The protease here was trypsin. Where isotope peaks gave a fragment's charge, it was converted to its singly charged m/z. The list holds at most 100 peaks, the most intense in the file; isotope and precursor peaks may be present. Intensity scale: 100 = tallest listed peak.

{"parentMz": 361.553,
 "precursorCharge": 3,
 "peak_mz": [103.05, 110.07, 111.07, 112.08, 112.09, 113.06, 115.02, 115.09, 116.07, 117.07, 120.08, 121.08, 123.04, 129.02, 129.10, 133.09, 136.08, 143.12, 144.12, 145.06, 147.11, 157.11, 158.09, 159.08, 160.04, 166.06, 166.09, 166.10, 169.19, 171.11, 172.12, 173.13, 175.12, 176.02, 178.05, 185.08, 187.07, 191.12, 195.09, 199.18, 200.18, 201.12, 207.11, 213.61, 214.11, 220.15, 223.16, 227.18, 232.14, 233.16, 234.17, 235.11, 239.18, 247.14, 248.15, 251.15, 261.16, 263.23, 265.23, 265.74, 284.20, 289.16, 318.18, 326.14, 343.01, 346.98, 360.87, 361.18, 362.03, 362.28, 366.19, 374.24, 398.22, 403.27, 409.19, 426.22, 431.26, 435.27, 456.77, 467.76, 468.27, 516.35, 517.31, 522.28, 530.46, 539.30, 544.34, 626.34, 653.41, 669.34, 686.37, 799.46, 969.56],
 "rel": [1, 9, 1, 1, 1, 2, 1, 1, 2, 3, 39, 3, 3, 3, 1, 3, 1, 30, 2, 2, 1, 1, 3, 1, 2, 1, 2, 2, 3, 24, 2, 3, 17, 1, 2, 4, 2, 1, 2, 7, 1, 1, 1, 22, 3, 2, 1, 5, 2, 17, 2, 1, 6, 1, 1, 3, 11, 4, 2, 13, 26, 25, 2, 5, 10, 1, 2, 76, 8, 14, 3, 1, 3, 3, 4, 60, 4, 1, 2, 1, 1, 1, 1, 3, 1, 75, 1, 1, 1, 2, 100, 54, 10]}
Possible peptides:
  IGLLFLHGGR, 99%
PTMs: none
Calculated mass: 1081.6396 Da
Bond coverage: 9 of 9
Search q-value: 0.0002
Measured neutral mass: 1081.637 Da
Residues the ladder does not order: none
Ions assigned: imm H = 110.07; imm H+i = 111.07; imm R-17 = 112.09; imm F = 120.08; imm F+i = 121.08; a2 = 143.12; a2+i = 144.12; y1-18 = 157.11; y1-17 = 158.09; b2 = 171.11; b2+i = 172.12; y1 = 175.12; internal-HG = 195.09; internal-LL-28 = 199.18; internal-LL-28+i = 200.18; y4(2+) = 213.61; y4(2+)+i = 214.11; internal-LH-28 = 223.16; internal-LL = 227.18; y2 = 232.14; internal-LF-28 = 233.16; internal-LF-28+i = 234.17; internal-LH = 251.15; internal-LF = 261.16; b3 = 284.20; y3 = 289.16; internal-LLF = 374.24; internal-FLH = 398.22; y4-17 = 409.19; y4 = 426.22; internal-GLLF = 431.26; y8(2+) = 456.77; y5-17 = 522.28; y5 = 539.30; y6-17 = 669.34; y6 = 686.37; y7 = 799.46; y9 = 969.56